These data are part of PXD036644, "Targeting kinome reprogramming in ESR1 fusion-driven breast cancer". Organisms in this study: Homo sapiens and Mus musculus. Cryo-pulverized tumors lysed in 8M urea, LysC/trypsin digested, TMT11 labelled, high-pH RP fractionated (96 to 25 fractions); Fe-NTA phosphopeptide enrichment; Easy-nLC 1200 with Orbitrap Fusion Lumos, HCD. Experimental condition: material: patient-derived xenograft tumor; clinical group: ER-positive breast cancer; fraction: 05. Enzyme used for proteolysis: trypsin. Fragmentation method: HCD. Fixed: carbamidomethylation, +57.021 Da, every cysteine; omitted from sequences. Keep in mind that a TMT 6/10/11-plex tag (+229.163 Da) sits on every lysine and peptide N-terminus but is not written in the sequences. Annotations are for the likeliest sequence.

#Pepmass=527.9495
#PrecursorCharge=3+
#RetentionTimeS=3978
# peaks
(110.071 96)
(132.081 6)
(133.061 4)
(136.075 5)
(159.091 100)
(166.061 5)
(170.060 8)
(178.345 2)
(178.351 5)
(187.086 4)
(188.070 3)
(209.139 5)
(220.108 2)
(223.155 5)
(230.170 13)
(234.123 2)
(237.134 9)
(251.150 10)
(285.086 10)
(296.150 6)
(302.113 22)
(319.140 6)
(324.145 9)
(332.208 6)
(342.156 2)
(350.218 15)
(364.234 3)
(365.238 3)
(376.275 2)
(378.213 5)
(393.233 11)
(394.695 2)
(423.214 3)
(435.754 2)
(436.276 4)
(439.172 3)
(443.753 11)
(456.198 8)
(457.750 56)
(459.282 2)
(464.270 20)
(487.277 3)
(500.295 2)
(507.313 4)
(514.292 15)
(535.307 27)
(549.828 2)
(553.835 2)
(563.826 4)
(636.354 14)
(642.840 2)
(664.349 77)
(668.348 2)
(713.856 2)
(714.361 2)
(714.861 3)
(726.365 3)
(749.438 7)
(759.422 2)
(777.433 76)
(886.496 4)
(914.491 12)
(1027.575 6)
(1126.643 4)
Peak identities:
110.071: imm. H
133.061: y1
136.075: imm. Y
159.091: imm. W
209.139: VH-CO internal
223.155: LH-CO internal
230.170: tag ion
237.134: VH internal
251.150: LH internal
296.150: HW-CO internal
302.113: y2-NH3
319.140: y2
324.145: HW internal
350.218: HLV internal
364.234: LHL internal
365.238: a1
393.233: b1
394.695: y6-NH3++
423.214: VHW internal
436.276: a2
439.172: y3-NH3
456.198: y3
457.750: b6++
464.270: b2
487.277: HLVH internal
507.313: a3
514.292: b7++
535.307: b3
563.826: b8++
636.354: a4
664.349: b4
668.348: y5
749.438: a5
759.422: b5-H2O
777.433: b5
886.496: a6
914.491: b6
1027.575: b7
1126.643: b8
Leading candidate: YAAELHLVHWN (99%)
Modifications: only the fixed ones | Elemental formula: C72[13C]4H109N18[15N]O18 | Precursor error: -2.3 ppm | Explained intensity: 88% | Backbone bonds with an ion: 10 of 10 | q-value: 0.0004